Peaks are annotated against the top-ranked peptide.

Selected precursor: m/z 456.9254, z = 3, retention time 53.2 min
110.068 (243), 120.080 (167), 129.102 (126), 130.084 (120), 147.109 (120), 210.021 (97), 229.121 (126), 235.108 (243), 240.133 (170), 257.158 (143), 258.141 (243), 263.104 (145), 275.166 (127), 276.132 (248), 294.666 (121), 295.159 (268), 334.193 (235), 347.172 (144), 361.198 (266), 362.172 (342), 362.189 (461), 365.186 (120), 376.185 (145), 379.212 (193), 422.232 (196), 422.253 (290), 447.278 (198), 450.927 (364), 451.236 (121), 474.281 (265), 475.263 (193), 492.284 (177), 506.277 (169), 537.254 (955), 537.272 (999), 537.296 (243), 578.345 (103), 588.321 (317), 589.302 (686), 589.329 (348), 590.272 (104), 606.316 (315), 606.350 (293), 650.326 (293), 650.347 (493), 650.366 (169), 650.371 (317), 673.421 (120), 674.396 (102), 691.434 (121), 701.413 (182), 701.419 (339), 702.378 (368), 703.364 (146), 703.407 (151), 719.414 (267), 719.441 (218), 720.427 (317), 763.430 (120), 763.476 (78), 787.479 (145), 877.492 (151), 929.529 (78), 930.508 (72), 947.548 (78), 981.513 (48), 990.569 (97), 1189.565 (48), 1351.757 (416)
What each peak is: 422.232 y3 +FQK, 537.272 y4 +D, 650.347 y5 +I, 763.430 y6 +I, 877.492 y7 +N, 990.569 y8 +L, 379.212 b3 +QIH, 492.284 b4 +L, 719.414 b6 +NI, 947.548 b8 +ID, 129.102 y1-18, 130.084 y1-17, 258.141 y2-17, 361.198 b3-18, 362.189 b3-17, 474.281 b4-18, 475.263 b4-17, 588.321 b5-18, 589.302 b5-17, 294.666 b5-18^2, 295.159 b5-17^2, 701.413 b6-18, 929.529 b8-18, 930.508 b8-17, 450.927 precursor-18^3, 229.121 internal ID, 235.108 internal DF-28, 263.104 internal DF, 276.132 internal FQ, 376.185 internal IDF, 120.080 immonium F
Best hit: QIHLNIIDFQK (almost certain, 99%)
PTMs: none; Calculated monoisotopic mass: 1367.7561 Da; Precursor mass error: -1.3 ppm; Intensity explained: 48%; Observed mass: 1367.754 Da; Stretches of unproven order: Q1-H3, F9-K11

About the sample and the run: Protein cleavage by trypsin.